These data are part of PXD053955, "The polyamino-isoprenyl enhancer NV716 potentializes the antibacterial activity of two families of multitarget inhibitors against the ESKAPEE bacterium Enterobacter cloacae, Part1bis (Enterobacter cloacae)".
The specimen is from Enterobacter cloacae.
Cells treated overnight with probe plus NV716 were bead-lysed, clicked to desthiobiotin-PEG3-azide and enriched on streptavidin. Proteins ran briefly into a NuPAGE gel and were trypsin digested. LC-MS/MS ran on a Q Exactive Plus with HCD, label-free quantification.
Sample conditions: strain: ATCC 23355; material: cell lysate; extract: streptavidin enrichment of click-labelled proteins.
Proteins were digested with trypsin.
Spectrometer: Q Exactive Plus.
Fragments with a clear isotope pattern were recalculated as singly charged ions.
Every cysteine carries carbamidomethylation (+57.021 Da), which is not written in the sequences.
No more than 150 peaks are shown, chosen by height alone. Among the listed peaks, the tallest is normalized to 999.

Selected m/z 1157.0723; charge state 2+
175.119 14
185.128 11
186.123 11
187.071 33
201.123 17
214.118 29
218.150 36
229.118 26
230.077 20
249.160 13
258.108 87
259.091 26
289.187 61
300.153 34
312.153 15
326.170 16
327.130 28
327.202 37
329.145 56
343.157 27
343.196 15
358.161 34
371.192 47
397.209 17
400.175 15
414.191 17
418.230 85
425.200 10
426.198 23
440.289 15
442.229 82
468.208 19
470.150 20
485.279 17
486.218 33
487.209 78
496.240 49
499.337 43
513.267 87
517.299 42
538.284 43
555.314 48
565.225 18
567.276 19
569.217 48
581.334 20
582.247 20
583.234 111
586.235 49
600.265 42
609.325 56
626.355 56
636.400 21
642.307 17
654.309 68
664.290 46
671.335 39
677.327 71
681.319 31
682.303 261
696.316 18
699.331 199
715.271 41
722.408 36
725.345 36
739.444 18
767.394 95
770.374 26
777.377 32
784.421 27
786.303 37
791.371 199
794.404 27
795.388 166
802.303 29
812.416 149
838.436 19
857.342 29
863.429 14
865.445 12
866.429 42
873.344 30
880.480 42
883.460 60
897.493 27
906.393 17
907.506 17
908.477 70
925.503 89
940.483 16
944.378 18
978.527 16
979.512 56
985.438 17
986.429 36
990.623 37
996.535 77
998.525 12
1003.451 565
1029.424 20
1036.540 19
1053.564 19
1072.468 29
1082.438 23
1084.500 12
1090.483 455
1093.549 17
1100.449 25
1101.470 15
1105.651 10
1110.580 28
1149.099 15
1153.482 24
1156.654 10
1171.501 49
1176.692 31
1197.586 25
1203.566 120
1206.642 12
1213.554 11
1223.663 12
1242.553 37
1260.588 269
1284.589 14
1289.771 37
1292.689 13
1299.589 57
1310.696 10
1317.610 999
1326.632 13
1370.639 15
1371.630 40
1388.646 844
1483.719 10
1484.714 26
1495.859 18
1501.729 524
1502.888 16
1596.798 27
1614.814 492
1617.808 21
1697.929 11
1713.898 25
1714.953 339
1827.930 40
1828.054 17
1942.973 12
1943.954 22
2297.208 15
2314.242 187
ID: GEALDNVLLAGGLSPDNCVEAAK
Confidence: confident, 99%
Modified residues: only the fixed ones; Chemical formula: C97H161N27O36S; Monoisotopic mass: 2312.1318 Da; Intensity explained: 72%; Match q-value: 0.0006
Assignments: 185.128 (int(AL)) | 186.123 (int(NV-CO)) | 187.071 (b2) | 201.123 (y2-NH3) | 214.118 (int(NV)) | 218.150 (y2) | 229.118 (int(LD)) | 230.077 (int(DN)) | 258.108 (b3) | 289.187 (y3) | 300.153 (int(ALD)) | 327.130 (int(PDN)) | 327.202 (int(NVL)) | 329.145 (int(DNV)) | 343.196 (a4) | 371.192 (b4) | 418.230 (y4) | 440.289 (int(NVLL)) | 442.229 (int(LDNV)) | 468.208 (b5-H2O) | 486.218 (b5) | 517.299 (y5) | 582.247 (b6-H2O) | 583.234 (b6-NH3) | 600.265 (b6) | 671.335 (a7) | 677.327 (y6) | 681.319 (b7-H2O) | 682.303 (b7-NH3) | 699.331 (b7) | 715.271 (int(PDNCVE)) | 784.421 (a8) | 791.371 (y7) | 794.404 (b8-H2O) | 795.388 (b8-NH3) | 812.416 (b8) | 906.393 (y8) | 908.477 (b9-NH3) | 925.503 (b9) | 978.527 (b10-H2O) | 979.512 (b10-NH3) | 985.438 (y9-H2O) | 986.429 (y9-NH3) | 996.535 (b10) | 1003.451 (y9) | 1053.564 (b11) | 1072.468 (y10-H2O) | 1090.483 (y10) | 1093.549 (b12-NH3) | 1110.580 (b12) | 1203.566 (y11) | 1206.642 (b13-NH3) | 1223.663 (b13) | 1260.588 (y12) | 1292.689 (b14-H2O) | 1299.589 (y13-H2O) | 1310.696 (b14) | 1317.610 (y13) | 1370.639 (y14-H2O) | 1371.630 (y14-NH3) | 1388.646 (y14) | 1483.719 (y15-H2O) | 1484.714 (y15-NH3) | 1501.729 (y15) | 1596.798 (y16-H2O) | 1614.814 (y16) | 1827.930 (y18)